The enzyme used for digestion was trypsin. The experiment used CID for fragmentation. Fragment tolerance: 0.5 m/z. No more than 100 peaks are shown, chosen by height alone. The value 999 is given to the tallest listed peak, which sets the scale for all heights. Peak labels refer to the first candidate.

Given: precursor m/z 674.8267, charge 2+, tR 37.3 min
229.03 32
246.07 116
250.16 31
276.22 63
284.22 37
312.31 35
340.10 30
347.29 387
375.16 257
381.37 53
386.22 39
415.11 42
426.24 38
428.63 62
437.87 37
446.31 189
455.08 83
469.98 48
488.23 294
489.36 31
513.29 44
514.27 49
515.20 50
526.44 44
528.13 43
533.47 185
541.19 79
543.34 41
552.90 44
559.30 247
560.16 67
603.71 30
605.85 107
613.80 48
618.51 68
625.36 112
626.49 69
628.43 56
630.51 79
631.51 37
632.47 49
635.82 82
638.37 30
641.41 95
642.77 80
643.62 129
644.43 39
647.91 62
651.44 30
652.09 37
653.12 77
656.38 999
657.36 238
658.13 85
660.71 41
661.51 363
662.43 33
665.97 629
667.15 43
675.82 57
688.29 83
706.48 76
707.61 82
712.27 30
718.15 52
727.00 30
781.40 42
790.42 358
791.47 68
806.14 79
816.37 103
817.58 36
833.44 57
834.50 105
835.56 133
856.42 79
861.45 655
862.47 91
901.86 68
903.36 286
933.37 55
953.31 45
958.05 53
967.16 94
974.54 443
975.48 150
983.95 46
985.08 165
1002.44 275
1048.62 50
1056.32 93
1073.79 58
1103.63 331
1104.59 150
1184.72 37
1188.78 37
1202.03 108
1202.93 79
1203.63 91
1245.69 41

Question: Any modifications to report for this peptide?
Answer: No, there is none to report.

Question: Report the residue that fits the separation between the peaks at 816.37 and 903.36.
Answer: The interval measures 86.99 and matches serine (S), residue mass 87.03.

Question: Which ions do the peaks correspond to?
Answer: 276.22: y2 +EK; 347.29: y3 +A; 446.31: y4 +V; 533.47: y5 +S; 661.51: y6 +Q; 790.42: y7 +E; 861.45: y8 +A; 974.54: y9 +L; 1103.63: y10 +E; 246.07: b2 +NM; 375.16: b3 +E; 488.23: b4 +L; 559.30: b5 +A; 688.29: b6 +E; 816.37: b7 +Q; 903.36: b8 +S; 1002.44: b9 +V; 229.03: b2-NH3; 541.19: b5-H2O; 665.97: parent-H2O++; 489.36: b4 isotope; 560.16: b5 isotope; 662.43: y6 isotope; 791.47: y7 isotope; 862.47: y8 isotope; 975.48: y9 isotope; 1104.59: y10 isotope

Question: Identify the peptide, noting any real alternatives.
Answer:
1. NMELAEQSVAEK, very high

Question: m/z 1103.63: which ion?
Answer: The ion at m/z 1103.63 is y10, corresponding to the last 10 residues (ELAEQSVAEK), charge 1+.

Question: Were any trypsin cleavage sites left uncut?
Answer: There are none.